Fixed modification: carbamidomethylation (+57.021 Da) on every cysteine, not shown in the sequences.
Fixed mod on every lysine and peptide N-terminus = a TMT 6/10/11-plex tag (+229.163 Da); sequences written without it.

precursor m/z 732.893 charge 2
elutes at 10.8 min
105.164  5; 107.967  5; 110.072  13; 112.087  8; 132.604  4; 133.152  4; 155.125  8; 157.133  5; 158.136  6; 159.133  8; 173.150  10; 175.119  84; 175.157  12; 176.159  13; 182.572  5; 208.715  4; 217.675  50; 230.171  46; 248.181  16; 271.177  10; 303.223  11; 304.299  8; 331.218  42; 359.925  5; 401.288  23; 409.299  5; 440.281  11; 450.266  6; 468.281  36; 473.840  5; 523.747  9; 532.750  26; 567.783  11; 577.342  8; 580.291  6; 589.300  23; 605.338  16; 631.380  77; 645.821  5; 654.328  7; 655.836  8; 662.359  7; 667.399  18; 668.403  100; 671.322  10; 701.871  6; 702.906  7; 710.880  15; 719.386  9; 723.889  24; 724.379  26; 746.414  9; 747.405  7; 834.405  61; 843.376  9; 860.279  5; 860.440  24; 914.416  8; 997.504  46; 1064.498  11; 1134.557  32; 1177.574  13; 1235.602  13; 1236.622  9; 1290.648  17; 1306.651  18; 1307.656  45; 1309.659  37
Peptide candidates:
1. THHNDTELIR - 99%
Modifications: only the fixed ones; Backbone bonds with an ion: 8 of 9; From protein: GMP synthase [glutamine-hydrolyzing] (Gmps, Q4V7C6); Location: 390-399; Measured neutral mass: 1463.771 Da
Identified fragments:
110.07 imm(H)
112.09 imm(R-NH3)
175.12 y1
230.17 cleaved tag
271.18 y2-NH3
303.22 a1
331.22 b1
401.29 y3
440.28 a2
450.27 b2-H2O
468.28 b2
523.75 b7-H2O²⁺
532.75 b7²⁺
567.78 y9²⁺
577.34 a3
580.29 b8-H2O²⁺
589.30 b8²⁺
605.34 b3
631.38 y5
719.39 b4
723.89 p-H2O²⁺
724.38 p-NH3²⁺
746.41 y6
834.41 b5
860.44 y7
997.50 y8
1064.50 b7
1134.56 y9
1177.57 b8
1290.65 b9

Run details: The analysed material came from Rattus norvegicus. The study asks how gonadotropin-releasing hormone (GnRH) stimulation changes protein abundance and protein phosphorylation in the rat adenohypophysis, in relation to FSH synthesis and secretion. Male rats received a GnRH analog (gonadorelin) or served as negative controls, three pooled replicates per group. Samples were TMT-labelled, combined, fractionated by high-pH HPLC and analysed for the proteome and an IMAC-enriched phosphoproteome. The sample: material: adenohypophysis; multiplexed conditions: negative control and GnRH (gonadorelin) treated. The proteins underwent trypsin digestion. The peptide ions were fragmented by HCD; the mass spectrometer was Q Exactive HF.